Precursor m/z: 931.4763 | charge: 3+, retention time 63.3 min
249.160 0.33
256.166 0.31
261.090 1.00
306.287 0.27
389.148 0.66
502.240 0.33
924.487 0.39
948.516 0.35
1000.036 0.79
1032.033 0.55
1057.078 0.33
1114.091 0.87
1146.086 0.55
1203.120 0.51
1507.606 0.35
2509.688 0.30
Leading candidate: [Acetyl]-AM[Oxidation]QLDLSQASVM[Oxidation]KDEQGRPFIVVR - about even
Measured neutral mass: 2791.407 Da
What each peak is: y16++ 924.49; y18++ 1032.03; y20++ 1146.09; b2 261.09; b3 389.15; y18-CH4SO++ 1000.04; y20-CH4SO++ 1114.09

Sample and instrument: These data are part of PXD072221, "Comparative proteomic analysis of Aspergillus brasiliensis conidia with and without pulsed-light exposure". The sample analysed here came from Aspergillus brasiliensis CBS 101740. Conditions of this sample: strain: CBS 101740; material: conidia; treatment: untreated control; dose: 0 J/cm2. Enzyme: trypsin. Instrument | Q Exactive HF.